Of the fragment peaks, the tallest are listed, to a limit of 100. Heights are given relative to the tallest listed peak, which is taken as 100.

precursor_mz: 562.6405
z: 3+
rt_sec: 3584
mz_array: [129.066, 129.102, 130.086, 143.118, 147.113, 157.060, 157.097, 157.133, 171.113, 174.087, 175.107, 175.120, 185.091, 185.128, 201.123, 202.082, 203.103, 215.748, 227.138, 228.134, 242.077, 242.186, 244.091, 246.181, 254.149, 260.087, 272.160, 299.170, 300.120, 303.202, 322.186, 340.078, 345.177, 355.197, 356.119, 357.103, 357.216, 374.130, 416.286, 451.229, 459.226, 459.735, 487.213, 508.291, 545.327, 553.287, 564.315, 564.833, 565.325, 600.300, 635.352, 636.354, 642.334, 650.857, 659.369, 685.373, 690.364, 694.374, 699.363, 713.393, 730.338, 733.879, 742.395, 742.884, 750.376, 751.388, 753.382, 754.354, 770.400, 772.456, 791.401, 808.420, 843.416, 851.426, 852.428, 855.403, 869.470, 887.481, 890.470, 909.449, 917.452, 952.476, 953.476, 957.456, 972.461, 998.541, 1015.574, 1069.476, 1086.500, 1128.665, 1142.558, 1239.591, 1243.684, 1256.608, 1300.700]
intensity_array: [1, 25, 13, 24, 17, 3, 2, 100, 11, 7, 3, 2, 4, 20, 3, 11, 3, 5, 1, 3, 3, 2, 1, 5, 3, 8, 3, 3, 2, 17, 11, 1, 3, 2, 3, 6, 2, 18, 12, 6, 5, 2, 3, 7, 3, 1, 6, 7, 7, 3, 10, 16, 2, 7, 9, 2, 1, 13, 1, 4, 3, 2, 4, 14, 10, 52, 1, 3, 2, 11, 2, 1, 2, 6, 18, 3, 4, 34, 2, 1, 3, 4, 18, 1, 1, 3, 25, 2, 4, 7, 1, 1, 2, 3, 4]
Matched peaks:
129.102 → y1-H2O
130.086 → y1-NH3
143.118 → int. LG-CO
147.113 → y1
157.097 → int. GV
157.133 → a2
171.113 → int. LG
174.087 → int. NS-CO
185.128 → b2
202.082 → int. NS
228.134 → int. IN
242.077 → int. SGD-H2O
242.186 → int. IK
244.091 → int. NE
246.181 → y2
260.087 → int. SGD
299.170 → b3
303.202 → y3
374.130 → int. NSGD
416.286 → y4
508.291 → y9++
545.327 → y5
564.833 → y10++
650.857 → y12++
659.369 → y6
685.373 → y13-H2O++
694.374 → y13++
742.395 → y14-H2O++
742.884 → y14-NH3++
751.388 → y14++
770.400 → b15++
772.456 → y7
869.470 → y8-H2O
887.481 → y8
998.541 → y9-NH3
1015.574 → y9
1128.665 → y10
1243.684 → y11
1300.700 → y12
Suggested sequence: AINSGDIKDLNELGVK
P(correct): 0.99
Precursor error: +0.1 ppm | Explained intensity: 70% | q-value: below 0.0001 | Neutral mass: 1684.900 Da

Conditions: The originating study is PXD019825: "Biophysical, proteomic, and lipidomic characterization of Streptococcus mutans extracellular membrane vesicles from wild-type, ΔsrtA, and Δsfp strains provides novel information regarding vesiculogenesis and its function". Sample from Streptococcus mutans serotype C. Recorded for this sample: material: cytoplasmic membrane; medium: Terleckyj defined medium; genotype: srtA deletion. The protein sample was treated with trypsin for digestion. The mass spectrometer was Q Exactive HF.